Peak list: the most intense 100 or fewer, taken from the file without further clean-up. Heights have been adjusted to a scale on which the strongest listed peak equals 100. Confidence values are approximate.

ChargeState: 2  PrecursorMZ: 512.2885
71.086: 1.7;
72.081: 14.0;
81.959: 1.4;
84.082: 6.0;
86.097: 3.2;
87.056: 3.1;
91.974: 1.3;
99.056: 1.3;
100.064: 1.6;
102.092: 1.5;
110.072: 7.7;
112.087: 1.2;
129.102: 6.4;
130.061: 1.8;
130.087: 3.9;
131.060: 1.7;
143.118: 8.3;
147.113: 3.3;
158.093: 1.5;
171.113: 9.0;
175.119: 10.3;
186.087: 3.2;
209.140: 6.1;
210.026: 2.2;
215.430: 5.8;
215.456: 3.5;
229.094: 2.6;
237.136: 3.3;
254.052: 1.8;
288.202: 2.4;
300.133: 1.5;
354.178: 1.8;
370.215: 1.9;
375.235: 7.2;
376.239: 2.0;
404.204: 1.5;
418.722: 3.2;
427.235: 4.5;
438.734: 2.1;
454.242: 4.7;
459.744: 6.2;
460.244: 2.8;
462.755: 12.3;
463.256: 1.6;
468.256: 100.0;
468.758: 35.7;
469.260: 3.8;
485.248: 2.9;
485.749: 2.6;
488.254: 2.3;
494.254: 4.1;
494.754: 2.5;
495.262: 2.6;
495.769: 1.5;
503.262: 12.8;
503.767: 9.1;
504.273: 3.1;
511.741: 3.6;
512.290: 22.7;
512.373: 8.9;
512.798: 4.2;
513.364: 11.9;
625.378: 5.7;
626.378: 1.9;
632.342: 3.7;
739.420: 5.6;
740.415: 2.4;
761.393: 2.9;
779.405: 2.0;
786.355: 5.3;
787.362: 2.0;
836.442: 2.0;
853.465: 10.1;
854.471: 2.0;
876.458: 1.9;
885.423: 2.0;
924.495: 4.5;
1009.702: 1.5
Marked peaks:
| m/z | ion |
|---|---|
| 175.119 | y1 +R |
| 288.202 | y2 +L |
| 375.235 | y3 +S |
| 625.378 | y5 +IH |
| 739.420 | y6 +N |
| 370.215 | y6++ |
| 853.465 | y7 +N |
| 427.235 | y7++ |
| 924.495 | y8 +A |
| 462.755 | y8++ |
| 171.113 | b2 +VA |
| 158.093 | y1-NH3 |
| 836.442 | y7-NH3 |
| 418.722 | y7-NH3++ |
| 454.242 | y8-NH3++ |
| 143.118 | a2 |
| 512.290 | prec++ |
| 72.081 | imm V |
| 86.097 | imm L/I |
| 87.056 | imm N |
| 110.072 | imm H |
| 112.087 | imm R-NH3 |
| 376.239 | y3 13C |
| 463.256 | y8++ 13C |
| 626.378 | y5 13C |
| 854.471 | y7 13C |
ID: VANNIHSLR (confidence 0.99)
Formula: C43H74N16O13
Theoretical neutral mass: 1022.5621 Da
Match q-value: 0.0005
Order not fixed by the main ion series: I5-H6

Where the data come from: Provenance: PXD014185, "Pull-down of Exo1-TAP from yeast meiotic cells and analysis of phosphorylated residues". The sample originates from Saccharomyces cerevisiae. Sample details: strain: VBD2070; material: meiotic cells; genotype: ndt80 deletion, Exo1-TAP, inducible CDC5; treatment: CDC5 induction; time: 8 h 15 min in meiosis (1 h 15 min after CDC5 induction); medium: sporulation medium; extract: Exo1-TAP pull-down, excised gel band. Enzyme: trypsin. Note that the data were acquired on Q Exactive HF-X with HCD fragmentation.